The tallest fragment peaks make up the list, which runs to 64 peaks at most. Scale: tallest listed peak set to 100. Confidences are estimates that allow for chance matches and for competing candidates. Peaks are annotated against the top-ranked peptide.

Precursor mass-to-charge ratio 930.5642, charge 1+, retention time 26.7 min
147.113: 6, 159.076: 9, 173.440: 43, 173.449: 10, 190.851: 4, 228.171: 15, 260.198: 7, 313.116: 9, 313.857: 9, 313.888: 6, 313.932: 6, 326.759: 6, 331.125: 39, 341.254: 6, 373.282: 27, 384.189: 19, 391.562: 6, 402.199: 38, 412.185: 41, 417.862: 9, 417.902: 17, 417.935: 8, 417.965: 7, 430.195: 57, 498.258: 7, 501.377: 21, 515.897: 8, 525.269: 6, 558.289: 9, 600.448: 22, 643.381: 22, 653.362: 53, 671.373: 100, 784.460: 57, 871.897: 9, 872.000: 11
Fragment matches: {"147.113": "y1", "260.198": "y2", "373.282": "y3", "501.377": "y4", "600.448": "y5", "159.076": "b2", "331.125": "b4", "430.195": "b5", "558.289": "b6", "671.373": "b7", "784.460": "b8", "313.116": "b4-H2O", "412.185": "b5-H2O", "653.362": "b7-H2O", "402.199": "a5", "643.381": "a7", "228.171": "internal-VK", "341.254": "internal-VKL"}
Peptide: GTGDVKLLK
Probability: 0.98
Modified residues: none
Formula: C41H75N11O13
Calculated monoisotopic mass: 929.5546 Da
Precursor error: +2.5 ppm
Matched intensity: 74%
Bond coverage: 6 of 8
Organism: Homo sapiens

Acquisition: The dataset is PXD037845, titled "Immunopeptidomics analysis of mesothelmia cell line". Organism(s): Homo sapiens. The samples were not digested with a protease. Tandem mass spectra were obtained on Orbitrap Fusion.